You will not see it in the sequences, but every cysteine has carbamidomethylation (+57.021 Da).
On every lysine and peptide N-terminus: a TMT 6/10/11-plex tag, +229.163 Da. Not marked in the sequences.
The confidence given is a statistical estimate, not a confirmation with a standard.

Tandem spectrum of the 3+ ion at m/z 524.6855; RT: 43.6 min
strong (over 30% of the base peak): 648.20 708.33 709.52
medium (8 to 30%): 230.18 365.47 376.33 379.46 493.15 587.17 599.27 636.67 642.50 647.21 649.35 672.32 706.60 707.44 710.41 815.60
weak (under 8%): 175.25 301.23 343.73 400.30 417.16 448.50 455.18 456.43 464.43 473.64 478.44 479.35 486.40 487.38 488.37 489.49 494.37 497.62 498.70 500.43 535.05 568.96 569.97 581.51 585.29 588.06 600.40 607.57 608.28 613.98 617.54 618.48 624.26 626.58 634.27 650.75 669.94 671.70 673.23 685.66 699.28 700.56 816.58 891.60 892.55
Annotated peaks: 301.23 = b1 | 376.33 = y1 | 379.46 = b3 2+ | 400.30 = b2 | 478.44 = b5 2+ | 535.05 = b6 2+ | 587.17 = y6 2+ | 599.27 = b7 2+ or y3-H2O | 617.54 = y3 | 636.67 = y7 2+ | 815.60 = y5 | 816.58 = y5 M+1
Plausible peptides:
- AVKPTLQK	90%
PTMs: only the fixed ones | Formula: C64[13C]12H133N14[15N]3O17 | Monoisotopic mass: 1571.0379 Da | Cleavages seen: 6 of 7 | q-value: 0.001 | From protein: Uncharacterized protein (PECAL_4P07020, A0A8J2STP2) | Location: 401-408

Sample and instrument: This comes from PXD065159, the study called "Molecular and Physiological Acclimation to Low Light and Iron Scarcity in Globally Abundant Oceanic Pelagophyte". Sample species: Pelagomonas calceolata. Experimental condition: strain: CCMP1756; material: cells; medium: Aquil synthetic seawater; mixed conditions: iron replete, deplete and resupply at high and low light, day and night, plus pooled reference; fraction: 10. The digestion used trypsin. The spectra come from LTQ Orbitrap Velos, and fragmentation was by CID. Expect fragment mass errors of up to 0.5 m/z.